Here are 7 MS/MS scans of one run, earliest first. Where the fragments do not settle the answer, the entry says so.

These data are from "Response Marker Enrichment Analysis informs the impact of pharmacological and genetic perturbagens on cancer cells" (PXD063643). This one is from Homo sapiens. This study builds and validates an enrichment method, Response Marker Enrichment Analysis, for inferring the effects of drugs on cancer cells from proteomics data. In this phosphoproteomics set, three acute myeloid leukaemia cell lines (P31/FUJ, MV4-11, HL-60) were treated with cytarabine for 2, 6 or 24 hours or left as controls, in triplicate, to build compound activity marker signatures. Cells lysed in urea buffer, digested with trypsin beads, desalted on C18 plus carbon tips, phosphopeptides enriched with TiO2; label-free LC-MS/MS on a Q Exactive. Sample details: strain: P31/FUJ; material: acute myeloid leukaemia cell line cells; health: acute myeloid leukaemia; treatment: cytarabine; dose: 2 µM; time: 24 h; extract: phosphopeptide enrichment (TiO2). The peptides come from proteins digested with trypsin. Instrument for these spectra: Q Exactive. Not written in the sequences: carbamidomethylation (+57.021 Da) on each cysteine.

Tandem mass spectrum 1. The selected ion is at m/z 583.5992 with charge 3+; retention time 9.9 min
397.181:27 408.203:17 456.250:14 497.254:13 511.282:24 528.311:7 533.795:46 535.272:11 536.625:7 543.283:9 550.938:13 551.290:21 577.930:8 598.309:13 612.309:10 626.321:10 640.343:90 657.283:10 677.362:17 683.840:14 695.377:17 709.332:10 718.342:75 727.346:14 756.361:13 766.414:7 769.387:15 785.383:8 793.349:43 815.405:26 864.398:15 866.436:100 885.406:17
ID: S(ph)KSDGEAKPEPSPSPR, probability 50% / SKS(ph)DGEAKPEPSPSPR, probability 45%
Annotated peaks (first sequence):
- 866.436: y8
- 640.343: y6
- 718.342: y14-H2O^2+
- 769.387: y7
- 456.250: y4
- 727.346: y14^2+
- 683.840: y13^2+
- 550.938: precursor-H3PO4^3+
- 626.321: y12^2+
- 657.283: b7-H3PO4
- 543.283: y5
- 577.930: precursor-NH3^3+
- 785.383: b8-H3PO4

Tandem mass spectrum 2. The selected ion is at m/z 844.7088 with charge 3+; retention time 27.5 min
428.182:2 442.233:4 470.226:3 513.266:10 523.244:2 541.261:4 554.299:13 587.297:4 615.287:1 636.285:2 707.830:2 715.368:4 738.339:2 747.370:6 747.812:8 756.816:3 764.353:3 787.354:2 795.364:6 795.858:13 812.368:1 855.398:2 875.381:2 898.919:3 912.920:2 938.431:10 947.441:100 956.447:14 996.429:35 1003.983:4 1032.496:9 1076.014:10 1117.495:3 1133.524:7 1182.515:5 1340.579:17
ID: APDSGLPSGGGGRPGCAYPGS(ph)PGPGAR, probability 90%
PTMs: phosphorylation on S21
Monoisotopic mass: 2531.1013 Da
Precursor error: +1.3 ppm
Bond coverage: 5 of 26
Annotated peaks:
- 947.441: y21-H3PO4^2+
- 996.429: y21^2+
- 554.299: y6
- 513.266: a6
- 1076.014: y24-H3PO4^2+
- 1032.496: y23-H3PO4^2+
- 1133.524: y25-H3PO4^2+
- 1182.515: y25^2+
- 1003.983: y22-H3PO4^2+
- 541.261: b6
- 898.919: y20-H3PO4^2+
- 764.353: b9-H2O
- 470.226: int PDSGL
- 875.381: y9
- 428.182: b5
- 523.244: b6-H2O
- 855.398: y19-H3PO4^2+

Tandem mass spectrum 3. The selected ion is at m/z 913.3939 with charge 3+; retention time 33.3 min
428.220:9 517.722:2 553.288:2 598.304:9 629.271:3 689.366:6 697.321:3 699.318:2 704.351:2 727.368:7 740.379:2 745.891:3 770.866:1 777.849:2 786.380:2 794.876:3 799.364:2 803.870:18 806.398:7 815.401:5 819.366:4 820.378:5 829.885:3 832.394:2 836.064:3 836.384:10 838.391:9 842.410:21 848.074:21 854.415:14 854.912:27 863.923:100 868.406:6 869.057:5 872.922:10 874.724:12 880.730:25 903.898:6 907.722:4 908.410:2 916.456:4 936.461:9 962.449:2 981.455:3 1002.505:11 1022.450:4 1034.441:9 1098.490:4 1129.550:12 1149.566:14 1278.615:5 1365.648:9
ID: RVNS(ph)NGKES(ph)PGSSEFFQEAVSHGK, probability 90%
PTMs: phosphorylation on S4 and phosphorylation on S9
Monoisotopic mass: 2737.1535 Da
Precursor error: +2.3 ppm
Bond coverage: 8 of 23
Annotated peaks:
- 880.730: precursor-H3PO4^3+
- 803.870: y15^2+
- 1149.566: y10
- 1002.505: y9
- 836.384: b7
- 1365.648: y12
- 428.220: y4
- 1034.441: b9-H3PO4
- 838.391: y8-NH3
- 727.368: y7
- 1278.615: y11
- 907.722: precursor-NH3^3+
- 819.366: b7-NH3
- 794.876: y15-H2O^2+
- 517.722: b9-H3PO4^2+
- 553.288: b5-H3PO4

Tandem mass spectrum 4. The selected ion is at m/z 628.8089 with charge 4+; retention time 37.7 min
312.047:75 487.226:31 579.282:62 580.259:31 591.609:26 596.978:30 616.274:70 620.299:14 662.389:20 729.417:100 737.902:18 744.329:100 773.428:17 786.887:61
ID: HTTFEQPVFSVSKQS(ph)PPISTSK, probability 80% / HTTFEQPVFSVS(ph)KQSPPISTSK, probability 10%
Annotated peaks (first sequence):
- 729.417: y7
- 744.329: b6
- 616.274: b5
- 786.887: y14^2+
- 487.226: b4
- 737.902: y14-H3PO4^2+
- 620.299: y11^2+

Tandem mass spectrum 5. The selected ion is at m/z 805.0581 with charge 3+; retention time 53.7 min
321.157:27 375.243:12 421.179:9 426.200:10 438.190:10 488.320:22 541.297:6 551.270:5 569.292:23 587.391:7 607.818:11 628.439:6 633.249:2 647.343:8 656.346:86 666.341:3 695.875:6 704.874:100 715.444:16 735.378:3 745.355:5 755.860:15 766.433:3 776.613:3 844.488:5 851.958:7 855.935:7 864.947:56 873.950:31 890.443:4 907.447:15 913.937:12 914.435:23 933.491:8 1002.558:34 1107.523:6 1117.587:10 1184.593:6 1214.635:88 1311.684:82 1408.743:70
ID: GESLSLPGPS(ph)PPPDGTEQVIISR, probability 70% / GESLS(ph)LPGPSPPPDGTEQVIISR, probability 10% / GES(ph)LSLPGPSPPPDGTEQVIISR, probability 5%
Annotated peaks (first sequence):
- 704.874: y13^2+
- 1214.635: y11
- 656.346: y12^2+
- 1311.684: y12
- 1408.743: y13
- 864.947: y17-H3PO4^2+
- 1002.558: y9
- 569.292: b6-H2O
- 914.435: y17^2+ iso1
- 488.320: y4
- 715.444: y6
- 907.447: b10-H3PO4
- 913.937: y17^2+
- 607.818: y11^2+
- 1117.587: y10
- 647.343: y12-H2O^2+
- 587.391: y5
- 695.875: y13-H2O^2+
- 844.488: y7
- 666.341: b7-H2O

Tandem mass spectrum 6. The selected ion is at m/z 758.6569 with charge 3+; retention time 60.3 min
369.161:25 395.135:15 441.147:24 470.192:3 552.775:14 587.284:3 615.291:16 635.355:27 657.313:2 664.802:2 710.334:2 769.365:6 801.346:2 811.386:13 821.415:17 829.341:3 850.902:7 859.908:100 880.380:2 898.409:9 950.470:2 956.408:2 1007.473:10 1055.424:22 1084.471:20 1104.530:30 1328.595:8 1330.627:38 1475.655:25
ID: CLS(ph)DPGPHPEPGEGEPFFPK, probability 90%
PTMs: phosphorylation on S3
Monoisotopic mass: 2272.9500 Da
Precursor error: -0.5 ppm
Bond coverage: 8 of 19
Annotated peaks:
- 859.908: y16^2+
- 1330.627: y12
- 1104.530: y10
- 635.355: y5
- 1055.424: b19-H2O^2+
- 821.415: y7
- 615.291: int PGPHPE
- 552.775: y10^2+
- 811.386: y15^2+
- 1007.473: y9
- 850.902: y16-H2O^2+
- 950.470: y8
- 657.313: y12-NH3^2+

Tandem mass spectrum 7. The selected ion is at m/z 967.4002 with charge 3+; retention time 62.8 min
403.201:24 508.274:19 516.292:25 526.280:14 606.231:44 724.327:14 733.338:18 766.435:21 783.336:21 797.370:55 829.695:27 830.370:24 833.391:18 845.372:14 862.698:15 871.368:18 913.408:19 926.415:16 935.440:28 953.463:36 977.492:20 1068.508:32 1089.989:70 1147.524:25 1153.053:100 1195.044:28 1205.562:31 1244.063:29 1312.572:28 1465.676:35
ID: S(ph)LDPLGSEEEAEASEDDS(ph)LHLLGGGGR, probability 20% / S(ph)LDPLGSEEEAEAS(ph)EDDSLHLLGGGGR, probability 15% / SLDPLGS(ph)EEEAEASEDDS(ph)LHLLGGGGR, probability 10% / SLDPLGS(ph)EEEAEAS(ph)EDDSLHLLGGGGR, probability 5%
Annotated peaks (first sequence):
- 1465.676: y15-H3PO4
- 516.292: y6
- 403.201: y5
- 766.435: y8
- 508.274: b5-H3PO4
- 833.391: y17-H3PO4^2+